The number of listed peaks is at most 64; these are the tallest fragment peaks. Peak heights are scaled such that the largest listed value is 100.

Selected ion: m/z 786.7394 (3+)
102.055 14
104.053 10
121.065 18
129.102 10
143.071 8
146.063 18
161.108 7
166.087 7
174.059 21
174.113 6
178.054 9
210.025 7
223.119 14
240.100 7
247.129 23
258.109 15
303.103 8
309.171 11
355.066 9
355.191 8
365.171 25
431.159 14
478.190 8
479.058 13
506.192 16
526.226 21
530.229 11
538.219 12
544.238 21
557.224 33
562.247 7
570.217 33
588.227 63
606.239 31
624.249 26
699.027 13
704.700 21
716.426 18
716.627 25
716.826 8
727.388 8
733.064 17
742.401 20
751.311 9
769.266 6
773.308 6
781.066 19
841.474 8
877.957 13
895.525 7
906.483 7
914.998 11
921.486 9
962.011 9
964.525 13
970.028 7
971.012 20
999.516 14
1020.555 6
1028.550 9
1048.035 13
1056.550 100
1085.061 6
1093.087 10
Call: [Acetyl]-MEQVNELKEKGNKALSVGNID (0.99)
Formula: C99H168N28O36S
Mass error: +2.8 ppm
Explained intensity: 37%
Backbone bonds with an ion: 10 of 20
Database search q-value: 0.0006
Protein's organism: Homo sapiens
Measured neutral mass: 2357.196 Da
Stretches of unproven order: N5-E6, L7-L15, I20-D21
Annotated peaks:
102.055 14 imm. E
104.053 10 imm. M
121.065 18 unassigned
129.102 10 unassigned
143.071 8 unassigned
146.063 18 a1
161.108 7 unassigned
166.087 7 unassigned
174.059 21 b1
174.113 6 unassigned
178.054 9 unassigned
210.025 7 unassigned
223.119 14 unassigned
240.100 7 unassigned
247.129 23 y2
258.109 15 unassigned
303.103 8 b2
309.171 11 unassigned
355.066 9 unassigned
355.191 8 unassigned
365.171 25 unassigned
431.159 14 b3
478.190 8 unassigned
479.058 13 unassigned
506.192 16 unassigned
526.226 21 unassigned
530.229 11 b4
538.219 12 unassigned
544.238 21 unassigned
557.224 33 unassigned
562.247 7 unassigned
570.217 33 unassigned
588.227 63 unassigned
606.239 31 unassigned
624.249 26 unassigned
699.027 13 unassigned
704.700 21 unassigned
716.426 18 unassigned
716.627 25 unassigned
716.826 8 unassigned
727.388 8 unassigned
733.064 17 unassigned
742.401 20 unassigned
751.311 9 unassigned
769.266 6 unassigned
773.308 6 b6
781.066 19 precursor-NH3+++
841.474 8 unassigned
877.957 13 b15++
895.525 7 unassigned
906.483 7 y17-NH3++
914.998 11 y17++
921.486 9 b16++
962.011 9 b17-H2O++
964.525 13 y18++
970.028 7 unassigned
971.012 20 b17++
999.516 14 b18++
1020.555 6 unassigned
1028.550 9 y19++
1048.035 13 b19-NH3++
1056.550 100 b19++
1085.061 6 unassigned
1093.087 10 y20++

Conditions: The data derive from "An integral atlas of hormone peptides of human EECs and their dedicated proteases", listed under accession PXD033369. Organism of origin: Homo sapiens. Human ileum-derived organoids with doxycycline-inducible NEUROG3 were differentiated into enteroendocrine cells to study prohormone processing. CRISPR-Cas9 knockouts of hormone-processing proteases (PCSK1, PCSK2, PCSK1/PCSK2, CPE, CPB1 and others) were compared with parental and wild-type sibling clones by peptidomics of intracellular lysates and stimulated secretomes, in technical triplicates. Recorded for this sample: genotype: CPE knockout. The peptides went into the measurement without being digested by a protease. Run on Orbitrap Exploris 480.